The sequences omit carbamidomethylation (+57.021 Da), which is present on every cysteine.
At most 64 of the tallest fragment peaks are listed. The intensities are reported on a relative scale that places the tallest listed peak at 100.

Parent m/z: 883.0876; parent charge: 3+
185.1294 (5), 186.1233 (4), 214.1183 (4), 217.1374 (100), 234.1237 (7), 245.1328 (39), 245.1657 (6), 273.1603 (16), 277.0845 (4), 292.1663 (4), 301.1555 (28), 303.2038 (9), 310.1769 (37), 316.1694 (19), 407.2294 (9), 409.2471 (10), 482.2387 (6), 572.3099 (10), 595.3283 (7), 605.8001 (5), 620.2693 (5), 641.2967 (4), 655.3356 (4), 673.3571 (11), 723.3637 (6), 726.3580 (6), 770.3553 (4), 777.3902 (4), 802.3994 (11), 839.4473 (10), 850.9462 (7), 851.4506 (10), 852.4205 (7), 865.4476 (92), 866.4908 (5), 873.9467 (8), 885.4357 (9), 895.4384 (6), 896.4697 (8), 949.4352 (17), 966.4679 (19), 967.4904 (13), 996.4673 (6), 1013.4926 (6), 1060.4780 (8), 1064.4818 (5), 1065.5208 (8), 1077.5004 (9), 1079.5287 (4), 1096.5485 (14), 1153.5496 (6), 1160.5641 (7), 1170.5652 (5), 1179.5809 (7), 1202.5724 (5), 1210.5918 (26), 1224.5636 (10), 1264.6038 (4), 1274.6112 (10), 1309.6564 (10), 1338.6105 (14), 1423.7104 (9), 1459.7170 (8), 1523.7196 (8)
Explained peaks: 310.1769 y2 +YK | 409.2471 y3 +V | 572.3099 y4 +Y | 673.3571 y5 +T | 802.3994 y6 +E | 949.4352 y7 +M(+15.99) | 1077.5004 y8 +Q | 1224.5636 y9 +F | 1338.6105 y10 +N | 245.1328 b2 +ML | 316.1694 b3 +A | 726.3580 b7 | 839.4473 b8 +L | 896.4697 b9 +G | 1096.5485 b11 +AE | 1210.5918 b12 +N | 605.8001 b12 2+ | 1309.6564 b13 +V | 655.3356 b13 2+ | 1423.7104 b14 +N | 292.1663 y2-H2O | 885.4357 y7-CH4SO | 1013.4926 y8-CH4SO | 1060.4780 y8-NH3 | 1160.5641 y9-CH4SO | 1274.6112 y10-CH4SO | 217.1374 a2 | 185.1294 int. LA | 186.1233 int. NV-CO | 214.1183 int. NV | 277.0845 int. M(+15.99)E
Plausible peptides:
#1 MLAATTHLGAENVNFQM(+15.99)ETYVYK, 0.99
Calculated mass: 2646.2458 Da
Error: -1.8 ppm
Explained intensity: 56%
Bonds covered: 16 of 22
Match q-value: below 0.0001
Neutral mass: 2646.241 Da
Order not fixed by the main ion series: M1-L2, A4-H7, A10-E11, Y22-K23

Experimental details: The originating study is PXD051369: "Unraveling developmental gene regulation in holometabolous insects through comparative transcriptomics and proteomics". Sample organism: Bombyx mori. Experimental condition: material: whole animal; time: pupa, day 3 post-pupation; stage: pupa. Peptides were generated by digestion with trypsin. Fragment spectra were generated by HCD and measured on Orbitrap Exploris 480.